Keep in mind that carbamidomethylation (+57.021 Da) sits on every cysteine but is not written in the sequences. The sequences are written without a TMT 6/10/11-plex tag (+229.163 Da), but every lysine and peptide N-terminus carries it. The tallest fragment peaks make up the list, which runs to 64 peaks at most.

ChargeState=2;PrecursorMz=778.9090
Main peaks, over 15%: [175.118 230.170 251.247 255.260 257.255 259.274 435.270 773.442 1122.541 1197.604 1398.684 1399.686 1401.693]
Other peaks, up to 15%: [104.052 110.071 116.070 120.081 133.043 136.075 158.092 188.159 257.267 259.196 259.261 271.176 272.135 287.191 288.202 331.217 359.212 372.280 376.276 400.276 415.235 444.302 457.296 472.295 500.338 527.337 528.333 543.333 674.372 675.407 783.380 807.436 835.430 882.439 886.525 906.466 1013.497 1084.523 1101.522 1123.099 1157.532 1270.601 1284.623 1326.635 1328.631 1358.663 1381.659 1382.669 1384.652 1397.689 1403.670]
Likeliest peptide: GLGAFCATDFLR, 0.99
Modifications: only the fixed ones
Formula: C67[13C]4H110N17[15N]O19S
Intensity explained: 26%
Cleavages seen: 10 of 11
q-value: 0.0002
Residues the ladder does not order: T8-D9
Matched peaks:
- immonium F, 120.081
- immonium C(cam), 133.043
- y1-NH3+, 158.092
- y1+, 175.118
- tag ion, 230.170
- a1+, 259.196
- y2-NH3+, 271.176
- b1+, 287.191
- y2+, 288.202
- a2+, 372.280
- b2+, 400.276
- y3+, 435.270
- b3+, 457.296
- a4+, 500.338
- b4+, 528.333
- b5+, 675.407
- a6+, 807.436
- b6+, 835.430
- b7+, 906.466
- b9+, 1122.541
- y10+, 1157.532
Probable co-eluting peptide: ELAMVLMSYNR/2 at m/z 778.41, with b2+ 472.295, b3+ 543.333, b4+ 674.372, b5+ 773.442, y6+ 783.380, b6+ 886.525, y9+ 1084.523, y10+ 1197.604

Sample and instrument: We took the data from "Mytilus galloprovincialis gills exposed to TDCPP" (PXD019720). Organism of origin: Mytilus galloprovincialis. Digestion was done with trypsin. Instrument | LTQ Orbitrap Elite.